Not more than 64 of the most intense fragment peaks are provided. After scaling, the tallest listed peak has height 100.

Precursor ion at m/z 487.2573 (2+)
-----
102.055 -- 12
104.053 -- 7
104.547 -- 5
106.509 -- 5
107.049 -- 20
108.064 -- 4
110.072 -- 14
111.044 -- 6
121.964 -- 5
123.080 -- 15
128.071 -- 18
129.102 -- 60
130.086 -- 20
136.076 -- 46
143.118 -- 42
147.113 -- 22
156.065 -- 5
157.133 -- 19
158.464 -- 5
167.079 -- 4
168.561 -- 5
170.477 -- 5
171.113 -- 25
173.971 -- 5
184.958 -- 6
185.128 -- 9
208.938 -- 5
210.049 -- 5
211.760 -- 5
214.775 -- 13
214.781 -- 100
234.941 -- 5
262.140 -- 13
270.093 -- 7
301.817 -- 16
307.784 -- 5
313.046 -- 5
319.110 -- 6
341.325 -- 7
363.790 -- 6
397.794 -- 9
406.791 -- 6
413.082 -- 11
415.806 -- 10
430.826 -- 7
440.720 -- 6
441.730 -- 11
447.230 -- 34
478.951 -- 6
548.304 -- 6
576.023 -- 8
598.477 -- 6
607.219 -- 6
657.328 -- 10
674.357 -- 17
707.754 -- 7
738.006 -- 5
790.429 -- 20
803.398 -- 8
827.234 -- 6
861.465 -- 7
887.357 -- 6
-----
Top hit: GLENLSARN - good
Modifications: none
Mass error: +1.2 ppm
Share of listed intensity explained: 18%
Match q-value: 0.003
From protein: Slr0695 protein (slr0695, P72967)
Species: Synechocystis sp.
Precursor neutral mass: 972.500 Da
Order taken from the database: G1-L2, N4-L5, S6-N9
Ion assignments:
-----
102.055 -- 12 = Imm-E
104.053 -- 7 = unknown
104.547 -- 5 = unknown
106.509 -- 5 = unknown
107.049 -- 20 = unknown
108.064 -- 4 = unknown
110.072 -- 14 = unknown
111.044 -- 6 = unknown
121.964 -- 5 = unknown
123.080 -- 15 = unknown
128.071 -- 18 = unknown
129.102 -- 60 = unknown
130.086 -- 20 = unknown
136.076 -- 46 = unknown
143.118 -- 42 = a2
147.113 -- 22 = unknown
156.065 -- 5 = unknown
157.133 -- 19 = unknown
158.464 -- 5 = unknown
167.079 -- 4 = unknown
168.561 -- 5 = unknown
170.477 -- 5 = unknown
171.113 -- 25 = b2
173.971 -- 5 = unknown
184.958 -- 6 = unknown
185.128 -- 9 = unknown
208.938 -- 5 = unknown
210.049 -- 5 = unknown
211.760 -- 5 = unknown
214.775 -- 13 = unknown
214.781 -- 100 = unknown
234.941 -- 5 = unknown
262.140 -- 13 = unknown
270.093 -- 7 = unknown
301.817 -- 16 = unknown
307.784 -- 5 = unknown
313.046 -- 5 = unknown
319.110 -- 6 = unknown
341.325 -- 7 = unknown
363.790 -- 6 = unknown
397.794 -- 9 = unknown
406.791 -- 6 = unknown
413.082 -- 11 = unknown
415.806 -- 10 = unknown
430.826 -- 7 = unknown
440.720 -- 6 = unknown
441.730 -- 11 = unknown
447.230 -- 34 = y4
478.951 -- 6 = unknown
548.304 -- 6 = unknown
576.023 -- 8 = unknown
598.477 -- 6 = unknown
607.219 -- 6 = unknown
657.328 -- 10 = y6-NH3
674.357 -- 17 = y6
707.754 -- 7 = unknown
738.006 -- 5 = unknown
790.429 -- 20 = unknown
803.398 -- 8 = y7
827.234 -- 6 = unknown
861.465 -- 7 = unknown
887.357 -- 6 = unknown
-----

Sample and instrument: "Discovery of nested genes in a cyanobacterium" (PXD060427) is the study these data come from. Derived from Synechocystis sp. PCC 6803. The study combined ribosome profiling and deep proteomics to identify nested genes in the cyanobacterium Synechocystis sp. PCC 6803. FLAG-tagged proteins, including nested-gene products and their host-gene products, with sfGFP-FLAG as control, were expressed from a rhamnose-inducible plasmid and subjected to anti-FLAG co-immunoprecipitation in triplicate. Recorded for this sample: strain: PCC 6803 wild type; material: cells; genotype: wild type carrying rhamnose-inducible FLAG-tagged protein plasmid; medium: CD medium, high-density cultivation; time: 24 h after rhamnose induction; extract: anti-FLAG co-immunoprecipitation eluate. The sample was digested using trypsin. The instrument used was Q Exactive HF. Multiply charged fragments may be listed at their singly charged m/z, since the data were charge-deconvoluted.